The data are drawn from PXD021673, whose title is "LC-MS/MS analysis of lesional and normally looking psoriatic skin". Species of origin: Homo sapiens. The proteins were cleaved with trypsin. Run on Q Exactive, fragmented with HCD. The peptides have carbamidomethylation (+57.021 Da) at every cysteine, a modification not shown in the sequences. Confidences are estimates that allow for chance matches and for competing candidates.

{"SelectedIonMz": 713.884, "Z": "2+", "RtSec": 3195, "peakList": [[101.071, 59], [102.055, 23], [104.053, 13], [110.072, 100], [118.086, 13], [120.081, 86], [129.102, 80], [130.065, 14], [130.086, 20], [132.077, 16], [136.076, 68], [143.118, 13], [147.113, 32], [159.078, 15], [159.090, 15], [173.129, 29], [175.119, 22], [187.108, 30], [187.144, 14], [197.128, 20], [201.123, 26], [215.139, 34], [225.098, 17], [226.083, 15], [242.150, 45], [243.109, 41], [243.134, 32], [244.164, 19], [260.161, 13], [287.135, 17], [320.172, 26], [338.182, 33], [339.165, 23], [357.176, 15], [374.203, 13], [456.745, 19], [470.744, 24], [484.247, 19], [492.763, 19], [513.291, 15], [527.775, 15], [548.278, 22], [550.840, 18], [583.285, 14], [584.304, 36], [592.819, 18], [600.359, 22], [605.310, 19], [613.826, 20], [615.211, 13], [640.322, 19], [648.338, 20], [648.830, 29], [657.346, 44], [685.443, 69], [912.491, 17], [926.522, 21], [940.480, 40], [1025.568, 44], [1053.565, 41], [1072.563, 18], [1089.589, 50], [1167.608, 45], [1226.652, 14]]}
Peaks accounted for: 260.161 y(2), 374.203 y(3), 926.522 y(7), 1089.589 y(8), 1226.652 y(9), 613.826 y(9) 2+, 201.123 b(2), 338.182 b(3), 657.346 b(5), 940.480 b(7), 470.744 b(7) 2+, 1053.565 b(8), 1167.608 b(9), 584.304 b(9) 2+, 648.338 b(10) 2+, 242.150 y(2)-H2O, 243.134 y(2)-NH3, 357.176 y(3)-NH3, 1072.563 y(8)-NH3, 605.310 y(9)-NH3 2+, 648.830 y(10)-NH3 2+, 320.172 b(3)-H2O, 640.322 b(5)-NH3, 173.129 a(2), 912.491 a(7), 1025.568 a(8), 225.098 SH internal, 243.109 NQ internal, 101.071 Imm-Q, 110.072 Imm-H, 136.076 Imm-Y, 159.090 Imm-W
Sequence: ISHYRPWINQI
Match confidence: almost certain, 99%
Modified residues: none
Elemental formula: C67H99N19O16
Monoisotopic mass: 1425.7517 Da
Bond coverage: 8 of 10
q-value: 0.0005
Protein's organism: Homo sapiens
Cleavage: one end was not made by the enzyme
Order not fixed by the main ion series: I1-S2, P6-W7